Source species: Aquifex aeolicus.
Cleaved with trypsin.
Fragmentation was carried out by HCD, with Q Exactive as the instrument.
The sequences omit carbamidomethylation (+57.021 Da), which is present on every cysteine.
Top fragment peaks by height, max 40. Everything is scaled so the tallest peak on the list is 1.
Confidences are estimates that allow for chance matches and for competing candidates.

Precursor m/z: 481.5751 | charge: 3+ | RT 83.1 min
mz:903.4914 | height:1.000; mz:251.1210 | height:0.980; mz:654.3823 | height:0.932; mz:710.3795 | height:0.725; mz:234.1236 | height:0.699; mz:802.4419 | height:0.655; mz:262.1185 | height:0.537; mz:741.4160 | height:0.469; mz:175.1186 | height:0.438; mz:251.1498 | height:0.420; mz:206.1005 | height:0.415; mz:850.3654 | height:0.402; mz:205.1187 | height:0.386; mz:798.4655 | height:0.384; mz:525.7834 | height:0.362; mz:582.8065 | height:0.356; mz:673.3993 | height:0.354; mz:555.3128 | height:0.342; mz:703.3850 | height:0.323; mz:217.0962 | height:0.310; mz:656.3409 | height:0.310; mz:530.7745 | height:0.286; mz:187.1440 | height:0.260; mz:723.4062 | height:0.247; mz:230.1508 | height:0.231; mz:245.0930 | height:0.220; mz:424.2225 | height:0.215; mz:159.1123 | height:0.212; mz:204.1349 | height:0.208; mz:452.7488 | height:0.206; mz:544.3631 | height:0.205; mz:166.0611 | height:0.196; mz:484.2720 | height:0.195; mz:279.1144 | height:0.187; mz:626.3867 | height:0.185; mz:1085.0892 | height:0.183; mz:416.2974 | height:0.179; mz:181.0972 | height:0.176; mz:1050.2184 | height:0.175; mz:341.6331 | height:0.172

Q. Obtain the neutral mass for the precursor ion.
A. By the relation M = (m/z − 1.00728) × 3, M is 1441.703 Da.

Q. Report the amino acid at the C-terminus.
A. Arginine, symbol R.

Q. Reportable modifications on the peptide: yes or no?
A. No.

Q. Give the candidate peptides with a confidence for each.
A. MFNFTEEQIKR
Confidence in the match: near certain

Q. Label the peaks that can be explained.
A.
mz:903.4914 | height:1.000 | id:y7; mz:251.1210 | height:0.980 | id:a2; mz:654.3823 | height:0.932 | id:n/a; mz:710.3795 | height:0.725 | id:n/a; mz:234.1236 | height:0.699 | id:n/a; mz:802.4419 | height:0.655 | id:y6; mz:262.1185 | height:0.537 | id:n/a; mz:741.4160 | height:0.469 | id:n/a; mz:175.1186 | height:0.438 | id:y1; mz:251.1498 | height:0.420 | id:n/a; mz:206.1005 | height:0.415 | id:n/a; mz:850.3654 | height:0.402 | id:n/a; mz:205.1187 | height:0.386 | id:n/a; mz:798.4655 | height:0.384 | id:n/a; mz:525.7834 | height:0.362 | id:y8^2; mz:582.8065 | height:0.356 | id:y9^2; mz:673.3993 | height:0.354 | id:y5; mz:555.3128 | height:0.342 | id:n/a; mz:703.3850 | height:0.323 | id:n/a; mz:217.0962 | height:0.310 | id:n/a; mz:656.3409 | height:0.310 | id:y10^2; mz:530.7745 | height:0.286 | id:n/a; mz:187.1440 | height:0.260 | id:n/a; mz:723.4062 | height:0.247 | id:n/a; mz:230.1508 | height:0.231 | id:n/a; mz:245.0930 | height:0.220 | id:n/a; mz:424.2225 | height:0.215 | id:n/a; mz:159.1123 | height:0.212 | id:n/a; mz:204.1349 | height:0.208 | id:n/a; mz:452.7488 | height:0.206 | id:n/a; mz:544.3631 | height:0.205 | id:y4; mz:166.0611 | height:0.196 | id:n/a; mz:484.2720 | height:0.195 | id:n/a; mz:279.1144 | height:0.187 | id:b2; mz:626.3867 | height:0.185 | id:n/a; mz:1085.0892 | height:0.183 | id:n/a; mz:416.2974 | height:0.179 | id:y3; mz:181.0972 | height:0.176 | id:n/a; mz:1050.2184 | height:0.175 | id:n/a; mz:341.6331 | height:0.172 | id:n/a

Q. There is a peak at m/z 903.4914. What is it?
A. At m/z 903.4914: y7, corresponding to the last 7 residues (TEEQIKR), charge 1+.

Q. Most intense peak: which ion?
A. m/z 903.4914, ion y7, the last 7 residues (TEEQIKR), charge 1+.

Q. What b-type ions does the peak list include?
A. b2.